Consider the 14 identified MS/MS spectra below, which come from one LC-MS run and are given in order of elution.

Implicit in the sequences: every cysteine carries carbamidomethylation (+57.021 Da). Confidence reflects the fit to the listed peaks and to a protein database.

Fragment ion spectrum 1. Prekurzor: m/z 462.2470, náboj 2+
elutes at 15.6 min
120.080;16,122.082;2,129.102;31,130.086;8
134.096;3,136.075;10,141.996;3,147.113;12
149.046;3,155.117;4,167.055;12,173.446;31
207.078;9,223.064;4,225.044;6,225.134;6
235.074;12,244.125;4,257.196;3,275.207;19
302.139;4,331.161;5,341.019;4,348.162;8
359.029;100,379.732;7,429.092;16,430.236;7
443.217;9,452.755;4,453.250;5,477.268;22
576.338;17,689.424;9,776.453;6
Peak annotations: y(1)-H2O 129.102 | y(1)-NH3 130.086 | y(1) 147.113 | a(2) 207.078 | b(2) 235.074 | y(2)-H2O 257.196 | y(2) 275.207 | int(SDK) 331.161 | b(3) 348.162 | prec-H2O++ 453.250 | y(4) 477.268 | y(5) 576.338 | y(6) 689.424 | y(7) 776.453
Leading candidate: M(ox)SLVSDKK 99%
Error: +0.1 ppm; Taxon: Fusobacterium nucleatum

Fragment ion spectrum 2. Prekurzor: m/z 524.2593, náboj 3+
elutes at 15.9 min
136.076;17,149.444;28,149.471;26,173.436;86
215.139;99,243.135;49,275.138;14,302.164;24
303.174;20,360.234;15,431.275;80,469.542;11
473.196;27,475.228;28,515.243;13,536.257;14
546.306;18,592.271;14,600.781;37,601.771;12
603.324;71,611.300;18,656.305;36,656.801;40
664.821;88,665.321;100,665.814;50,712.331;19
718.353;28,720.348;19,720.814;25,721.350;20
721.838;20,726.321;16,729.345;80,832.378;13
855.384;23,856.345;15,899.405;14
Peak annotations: imm. Y 136.076 | a(2) 215.139 | b(2) 243.135 | y(5)-NH3++ 275.138 | b(5)++ 302.164 | y(10)-NH3++ 592.271 | y(10)++ 600.781 | b(5) 603.324 | y(11)-NH3++ 656.305 | y(11)-NH3++ isotope 656.801 | y(11)++ 664.821 | y(11)++ isotope 665.321 | y(12)++ 721.350 | y(6) 726.321
Leading candidate: EIKMTEICAYANK 85% / other 15%
Error: +1.9 ppm; Taxon: Fusobacterium nucleatum

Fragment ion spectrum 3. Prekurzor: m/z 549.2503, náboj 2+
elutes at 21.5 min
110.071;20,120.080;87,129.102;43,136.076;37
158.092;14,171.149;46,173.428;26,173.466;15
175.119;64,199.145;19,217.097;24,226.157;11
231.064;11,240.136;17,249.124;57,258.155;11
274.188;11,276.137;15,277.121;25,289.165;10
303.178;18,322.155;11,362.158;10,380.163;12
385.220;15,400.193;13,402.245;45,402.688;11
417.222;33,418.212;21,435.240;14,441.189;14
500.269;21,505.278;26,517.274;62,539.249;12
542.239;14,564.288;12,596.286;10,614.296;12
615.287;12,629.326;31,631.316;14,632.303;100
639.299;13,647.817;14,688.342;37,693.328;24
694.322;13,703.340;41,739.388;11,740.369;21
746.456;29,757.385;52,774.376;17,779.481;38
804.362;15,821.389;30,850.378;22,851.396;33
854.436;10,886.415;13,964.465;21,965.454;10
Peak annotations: imm. F 120.080 | y(1)-NH3 158.092 | y(1) 175.119 | a(2) 249.124 | y(2)-CH4SO 258.155 | b(2) 277.121 | y(2) 322.155 | y(6)-NH3++ 402.688 | y(3)-NH3 418.212 | y(3) 435.240 | y(4) 564.288 | y(5)-CH4SO 629.326 | y(5) 693.328 | y(6)-CH4SO 757.385 | y(6)-NH3 804.362 | y(6) 821.389
Leading candidate: FEQEELM(ox)R 99%
Error: +0.1 ppm; Taxon: Fusobacterium nucleatum

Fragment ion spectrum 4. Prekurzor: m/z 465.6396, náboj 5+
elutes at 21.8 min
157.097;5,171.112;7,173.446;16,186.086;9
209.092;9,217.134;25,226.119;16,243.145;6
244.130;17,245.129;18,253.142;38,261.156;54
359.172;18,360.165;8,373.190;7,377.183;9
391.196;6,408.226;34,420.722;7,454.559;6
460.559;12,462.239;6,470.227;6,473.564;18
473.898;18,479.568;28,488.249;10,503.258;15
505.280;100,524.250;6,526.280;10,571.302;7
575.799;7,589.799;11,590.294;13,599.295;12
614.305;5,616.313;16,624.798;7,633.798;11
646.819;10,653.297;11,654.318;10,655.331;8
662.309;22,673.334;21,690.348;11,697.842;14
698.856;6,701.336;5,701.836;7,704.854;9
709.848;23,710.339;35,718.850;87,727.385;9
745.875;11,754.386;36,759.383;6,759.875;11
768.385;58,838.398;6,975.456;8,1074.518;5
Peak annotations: int(GV) 157.097 | b(2) 171.112 | int(GQ) 186.086 | int(PF-CO) 217.134 | int(QP) 226.119 | y(2)-H2O 243.145 | y(2)-NH3 244.130 | int(PF) 245.129 | y(4)++ 253.142 | y(2) 261.156 | int(PFN) 359.172 | int(QPF) 373.190 | y(3)-NH3 391.196 | y(3) 408.226 | b(12)+++ 460.559 | b(4) 462.239 | b(13)+++ 479.568 | y(4)-NH3 488.249 | y(4) 505.280 | a(5) 571.302 | b(10)++ 589.799 | b(5) 599.295 | y(5)-NH3 616.313 | b(11)++ 646.819 | y(6)-NH3 673.334 | y(6) 690.348 | y(14)-NH3++ 697.842 | b(13)-H2O++ 709.848 | b(13)-NH3++ 710.339 | b(13)++ 718.850 | b(6) 727.385 | b(14)-H2O++ 759.383 | b(14)-NH3++ 759.875 | b(14)++ 768.385
Leading candidate: LGYQHKWAGHNSGVVGQPFNK 99%
Error: +0.3 ppm; Taxon: Fusobacterium nucleatum

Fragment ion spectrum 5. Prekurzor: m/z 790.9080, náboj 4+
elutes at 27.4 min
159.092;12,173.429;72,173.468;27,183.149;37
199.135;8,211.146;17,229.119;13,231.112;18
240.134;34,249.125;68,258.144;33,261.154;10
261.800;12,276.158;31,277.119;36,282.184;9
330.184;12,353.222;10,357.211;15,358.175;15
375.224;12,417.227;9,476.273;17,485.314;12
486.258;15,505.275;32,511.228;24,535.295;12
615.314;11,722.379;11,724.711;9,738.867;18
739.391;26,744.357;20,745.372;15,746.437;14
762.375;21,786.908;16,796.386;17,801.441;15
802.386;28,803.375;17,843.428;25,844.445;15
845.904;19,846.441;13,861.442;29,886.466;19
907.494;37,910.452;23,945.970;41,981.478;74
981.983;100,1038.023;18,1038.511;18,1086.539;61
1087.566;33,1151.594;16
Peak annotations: int(PI-CO) 183.149 | int(PI) 211.146 | int(VE) 229.119 | a(2) 249.125 | y(2)-H2O 258.144 | y(2) 276.158 | b(2) 277.119 | int(PIA) 282.184 | int(PIAA) 353.222 | y(3)-H2O 357.211 | b(3)-H2O 358.175 | y(3) 375.224 | y(4) 476.273 | int(KEVK) 485.314 | b(8)-H2O++ 486.258 | b(5)-H2O 615.314 | y(19)+++ 724.711 | y(12)++ 738.867 | b(6)-H2O 744.357 | b(6) 762.375 | y(13)++ 796.386 | y(7) 801.441 | y(22)+++ 843.428 | y(14)++ 845.904 | b(7) 861.442 | y(15)++ 910.452 | y(16)++ 945.970 | y(17)++ 981.478 | y(17)++ isotope 981.983 | y(18)++ 1038.023 | y(19)++ 1086.539 | y(9)-NH3 1087.566
Leading candidate: EFVEKEVKPIAAEVDENERFPVETVEK 99%
Error: +1.7 ppm; Taxon: Fusobacterium nucleatum

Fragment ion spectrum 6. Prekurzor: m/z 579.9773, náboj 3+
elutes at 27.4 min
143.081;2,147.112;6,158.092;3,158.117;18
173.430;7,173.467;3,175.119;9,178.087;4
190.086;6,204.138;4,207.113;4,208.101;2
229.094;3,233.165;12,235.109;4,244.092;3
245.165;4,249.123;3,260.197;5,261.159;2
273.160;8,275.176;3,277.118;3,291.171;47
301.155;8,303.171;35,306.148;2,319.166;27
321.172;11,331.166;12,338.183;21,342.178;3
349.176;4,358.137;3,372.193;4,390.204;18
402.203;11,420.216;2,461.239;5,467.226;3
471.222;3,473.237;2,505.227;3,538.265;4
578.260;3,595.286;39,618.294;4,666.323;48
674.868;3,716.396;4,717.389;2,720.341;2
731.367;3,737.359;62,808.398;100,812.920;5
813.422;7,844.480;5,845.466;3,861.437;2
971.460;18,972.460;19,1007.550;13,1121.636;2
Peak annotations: y(1) 147.112 | a(2) 233.165 | y(2) 260.197 | b(2) 261.159 | b(3)-H2O 372.193 | b(3) 390.204 | b(5) 618.294 | y(11)++ 674.868 | y(6) 716.396 | b(6) 731.367 | y(13)++ 812.920 | y(13)++ isotope 813.422 | y(7) 844.480 | y(8) 1007.550
Leading candidate: IFENNIYKDNNLLK 90%
Error: +0.2 ppm; Taxon: Fusobacterium nucleatum

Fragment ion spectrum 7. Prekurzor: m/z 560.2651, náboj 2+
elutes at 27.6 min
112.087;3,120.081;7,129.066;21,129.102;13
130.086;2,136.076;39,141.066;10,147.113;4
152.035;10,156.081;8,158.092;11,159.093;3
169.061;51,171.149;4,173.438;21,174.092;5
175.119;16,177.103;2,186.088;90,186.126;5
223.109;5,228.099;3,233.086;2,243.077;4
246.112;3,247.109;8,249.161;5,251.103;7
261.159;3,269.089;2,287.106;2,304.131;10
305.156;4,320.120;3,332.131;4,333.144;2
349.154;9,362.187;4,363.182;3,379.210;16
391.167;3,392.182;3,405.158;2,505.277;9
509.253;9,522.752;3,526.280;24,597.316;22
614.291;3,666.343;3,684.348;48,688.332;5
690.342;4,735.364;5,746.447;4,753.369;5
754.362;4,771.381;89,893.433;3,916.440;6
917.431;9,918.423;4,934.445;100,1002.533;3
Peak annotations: imm. R-NH3 112.087 | imm. F 120.081 | imm. Y 136.076 | a(2) 158.092 | b(2)-NH3 169.061 | y(1) 175.119 | b(2) 186.088 | int(YS-CO) 223.109 | int(YS) 251.103 | b(3) 349.154 | y(3)-NH3 362.187 | y(3) 379.210 | y(4)-NH3 509.253 | y(9)-H2O++ 522.752 | y(4) 526.280 | y(5) 597.316 | y(6)-H2O 666.343 | y(6) 684.348 | y(7)-H2O 753.369 | y(7)-NH3 754.362 | y(7) 771.381 | y(8)-H2O 916.440 | y(8) 934.445
Leading candidate: GQYSSAFGFR 99%
Error: +1.0 ppm; Taxon: Fusobacterium nucleatum

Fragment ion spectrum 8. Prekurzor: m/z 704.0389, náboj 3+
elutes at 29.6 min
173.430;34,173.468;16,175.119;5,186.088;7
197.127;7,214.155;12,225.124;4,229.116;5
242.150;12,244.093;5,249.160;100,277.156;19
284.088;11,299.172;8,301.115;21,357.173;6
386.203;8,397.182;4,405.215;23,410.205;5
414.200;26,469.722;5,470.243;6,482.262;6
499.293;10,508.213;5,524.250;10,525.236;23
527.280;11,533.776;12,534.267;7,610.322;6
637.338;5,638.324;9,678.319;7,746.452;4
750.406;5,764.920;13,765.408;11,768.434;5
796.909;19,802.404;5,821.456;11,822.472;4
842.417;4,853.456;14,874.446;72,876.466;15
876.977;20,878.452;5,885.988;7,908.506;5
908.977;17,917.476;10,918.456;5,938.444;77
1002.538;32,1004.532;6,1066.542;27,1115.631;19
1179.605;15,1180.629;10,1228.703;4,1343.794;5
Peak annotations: y(1) 175.119 | int(GQ) 186.088 | int(IQ-CO) 214.155 | int(IQ) 242.150 | int(QD) 244.093 | a(2) 249.160 | b(2) 277.156 | int(QLG) 299.172 | int(GQD) 301.115 | b(3) 405.215 | int(LGQD) 414.200 | y(7)++ 469.722 | y(8)++ 533.776 | y(5) 678.319 | b(13)-H2O++ 764.920 | b(13)-NH3++ 765.408 | y(13)++ 796.909 | y(14)-CH4SO++ 821.456 | y(14)++ 853.456 | y(7)-CH4SO 874.446 | y(15)-NH3++ 908.977 | y(15)++ 917.476 | y(7) 938.444 | y(8)-CH4SO 1002.538 | y(8) 1066.542 | y(9)-CH4SO 1115.631 | y(9) 1179.605 | y(10)-CH4SO 1228.703
Leading candidate: YIQLGQDIIKPYNEM(ox)IR 99%
Error: +1.0 ppm; Taxon: Fusobacterium nucleatum

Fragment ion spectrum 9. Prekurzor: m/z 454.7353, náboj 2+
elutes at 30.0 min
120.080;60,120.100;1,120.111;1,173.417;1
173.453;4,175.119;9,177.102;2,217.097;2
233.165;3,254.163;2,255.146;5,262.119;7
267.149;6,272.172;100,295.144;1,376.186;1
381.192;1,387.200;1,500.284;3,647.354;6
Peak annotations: imm. F 120.080 | y(1) 175.119 | y(2)-H2O 254.163 | y(2)-NH3 255.146 | b(3) 262.119 | int(FF-CO) 267.149 | y(2) 272.172 | int(FF) 295.144 | int(FID) 376.186 | y(3) 387.200 | y(4) 500.284 | y(5) 647.354
Leading candidate: GGFFIDPR 99%
Error: +0.9 ppm; Taxon: Fusobacterium nucleatum

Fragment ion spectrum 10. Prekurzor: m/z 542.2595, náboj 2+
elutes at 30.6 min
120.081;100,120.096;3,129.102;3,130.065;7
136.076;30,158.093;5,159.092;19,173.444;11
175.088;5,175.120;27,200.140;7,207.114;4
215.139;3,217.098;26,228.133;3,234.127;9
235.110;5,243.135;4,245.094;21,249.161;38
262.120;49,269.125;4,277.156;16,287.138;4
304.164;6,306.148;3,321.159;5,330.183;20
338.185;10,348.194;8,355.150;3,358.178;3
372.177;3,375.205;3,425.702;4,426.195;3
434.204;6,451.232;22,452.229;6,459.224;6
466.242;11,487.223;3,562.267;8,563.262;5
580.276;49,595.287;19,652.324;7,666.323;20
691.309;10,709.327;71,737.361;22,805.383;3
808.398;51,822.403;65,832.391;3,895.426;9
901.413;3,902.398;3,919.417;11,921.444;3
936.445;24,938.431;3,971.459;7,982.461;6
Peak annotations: imm. F 120.081 | y(1)-NH3 158.093 | y(1) 175.120 | int(LE-CO) 215.139 | a(2) 234.127 | int(LE) 243.135 | b(2)-NH3 245.094 | b(2) 262.120 | y(2)-NH3 287.138 | y(2) 304.164 | b(3)-NH3 358.178 | int(LEE) 372.177 | b(3) 375.205 | y(3)-NH3 434.204 | y(3) 451.232 | b(4)-NH3 487.223 | y(4)-H2O 562.267 | y(4) 580.276 | y(5)-H2O 691.309 | y(6)-NH3 805.383 | y(6) 822.403 | y(7)-NH3 919.417 | y(7) 936.445
Leading candidate: FNLEEFER 99%
Error: +1.1 ppm; Taxon: Fusobacterium nucleatum
Apparently also in the isolation window: LYAAAGAEYR/2 at m/z 542.78, with b(2) 277.156 | y(2) 338.185 | b(3) 348.194 | y(5) 595.287 | y(6) 666.323 | y(7) 737.361 | y(8) 808.398 | y(9) 971.459

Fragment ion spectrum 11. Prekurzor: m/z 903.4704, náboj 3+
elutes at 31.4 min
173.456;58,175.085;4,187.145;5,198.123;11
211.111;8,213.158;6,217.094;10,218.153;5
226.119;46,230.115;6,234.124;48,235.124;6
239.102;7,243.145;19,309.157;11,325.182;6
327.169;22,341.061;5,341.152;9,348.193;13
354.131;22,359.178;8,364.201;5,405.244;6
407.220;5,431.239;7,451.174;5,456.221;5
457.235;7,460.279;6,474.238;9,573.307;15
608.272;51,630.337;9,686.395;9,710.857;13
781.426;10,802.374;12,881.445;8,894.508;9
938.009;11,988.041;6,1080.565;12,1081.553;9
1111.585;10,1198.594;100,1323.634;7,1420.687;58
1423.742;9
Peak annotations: y(2) 218.153 | int(PGA) 226.119 | a(2) 234.124 | int(PQT-H2O) 309.157 | int(PQT) 327.169 | int(TFV) 348.193 | b(3) 359.178 | y(4) 460.279 | int(FPQT) 474.238 | int(PQTFV) 573.307 | int(PQTFVI) 686.395 | y(14)++ 710.857 | y(7) 781.426 | y(17)++ 881.445 | y(8) 894.508 | y(18)++ 938.009 | y(10) 1080.565 | y(21)++ 1111.585 | y(13) 1323.634 | y(14) 1420.687
Leading candidate: NFPQTFVIVNKPGADGEIGYTELAK 90%
Error: +1.3 ppm; Taxon: Fusobacterium nucleatum

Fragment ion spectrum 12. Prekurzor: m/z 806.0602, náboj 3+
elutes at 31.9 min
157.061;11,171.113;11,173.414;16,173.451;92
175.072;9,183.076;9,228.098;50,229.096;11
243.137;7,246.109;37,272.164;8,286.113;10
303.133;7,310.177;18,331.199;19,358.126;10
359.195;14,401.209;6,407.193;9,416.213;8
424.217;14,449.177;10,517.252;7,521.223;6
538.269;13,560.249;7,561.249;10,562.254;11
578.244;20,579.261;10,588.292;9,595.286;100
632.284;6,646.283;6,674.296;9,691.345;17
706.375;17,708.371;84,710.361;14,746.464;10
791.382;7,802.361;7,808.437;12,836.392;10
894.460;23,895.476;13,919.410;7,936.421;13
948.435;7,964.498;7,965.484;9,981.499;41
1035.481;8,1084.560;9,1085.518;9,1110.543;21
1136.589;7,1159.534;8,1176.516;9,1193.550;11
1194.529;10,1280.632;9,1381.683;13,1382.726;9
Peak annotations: b(2)-H2O 157.061 | int(IG) 171.113 | b(2) 175.072 | b(3)-H2O 228.098 | int(NN) 229.096 | int(LE) 243.137 | b(3) 246.109 | int(GNN) 286.113 | y(2) 310.177 | a(4) 331.199 | b(4) 359.195 | y(3)-NH3 407.193 | b(5) 416.213 | y(3) 424.217 | int(GYNN) 449.177 | y(4) 538.269 | y(5) 595.286 | y(13)++ 691.345 | y(6) 708.371 | y(8) 894.460 | b(9) 936.421 | y(9) 981.499 | b(10) 1035.481 | y(10) 1110.543 | b(12)-NH3 1176.516 | b(12) 1193.550 | y(12) 1280.632 | y(13) 1381.683
Leading candidate: SSAIGYNNEVTGLESSVLGNNYK 99%
Error: +1.4 ppm; Taxon: Fusobacterium nucleatum

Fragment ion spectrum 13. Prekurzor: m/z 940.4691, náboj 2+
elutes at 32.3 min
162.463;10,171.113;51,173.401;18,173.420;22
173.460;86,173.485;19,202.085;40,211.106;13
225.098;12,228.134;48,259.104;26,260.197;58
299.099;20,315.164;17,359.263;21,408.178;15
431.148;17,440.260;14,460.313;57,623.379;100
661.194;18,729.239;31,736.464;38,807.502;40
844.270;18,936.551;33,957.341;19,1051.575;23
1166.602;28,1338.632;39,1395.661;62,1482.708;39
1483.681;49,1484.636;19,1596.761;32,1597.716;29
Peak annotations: b(2) 171.113 | int(NS) 202.085 | int(IN) 228.134 | int(NSG) 259.104 | y(2) 260.197 | y(3) 359.263 | y(4) 460.313 | y(5) 623.379 | y(6) 736.464 | y(7) 807.502 | y(8) 936.551 | y(9) 1051.575 | y(10) 1166.602 | y(12) 1338.632 | y(13) 1395.661 | y(14) 1482.708 | y(15) 1596.761
Leading candidate: GIINSGGDDDEAIYTVLK 99%
Error: +1.4 ppm; Taxon: Fusobacterium nucleatum

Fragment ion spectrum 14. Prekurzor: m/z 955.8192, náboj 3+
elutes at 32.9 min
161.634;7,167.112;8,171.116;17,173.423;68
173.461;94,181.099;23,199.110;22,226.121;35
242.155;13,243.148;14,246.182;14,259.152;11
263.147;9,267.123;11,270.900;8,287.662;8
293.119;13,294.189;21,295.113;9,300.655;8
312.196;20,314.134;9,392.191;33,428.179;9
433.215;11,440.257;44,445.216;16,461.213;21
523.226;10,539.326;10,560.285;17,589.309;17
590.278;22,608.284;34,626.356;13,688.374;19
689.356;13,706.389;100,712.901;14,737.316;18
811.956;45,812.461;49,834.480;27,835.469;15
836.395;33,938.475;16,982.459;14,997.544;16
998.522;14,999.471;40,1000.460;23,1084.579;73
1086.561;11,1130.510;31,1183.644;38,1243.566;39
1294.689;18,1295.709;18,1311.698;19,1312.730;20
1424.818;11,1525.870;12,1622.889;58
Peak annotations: y(2) 246.182 | int(LPT) 312.196 | int(PTD) 314.134 | b(4)-NH3 428.179 | int(PTLQ) 440.257 | b(4) 445.216 | int(EVYM) 523.226 | int(PTLQV) 539.326 | b(5) 608.284 | int(PTLQVS) 626.356 | y(6)-H2O 688.374 | y(6)-NH3 689.356 | y(6) 706.389 | y(12)++ 712.901 | b(6) 737.316 | y(14)++ 811.956 | y(14)++ isotope 812.461 | y(7) 834.480 | b(7) 836.395 | y(8) 997.544 | y(9) 1084.579 | b(9) 1130.510 | y(10) 1183.644 | b(10) 1243.566 | y(11)-NH3 1294.689 | y(11) 1311.698 | y(14) 1622.889
Leading candidate: DSNKYEVYMLPTLQVSYKPTDFVK 90%
Error: +1.8 ppm; Taxon: Fusobacterium nucleatum

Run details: Source species: Fusobacterium nucleatum subsp. nucleatum ATCC 23726. Peptides were produced with trypsin as the protease. Which instrument and fragmentation? Orbitrap Fusion and HCD.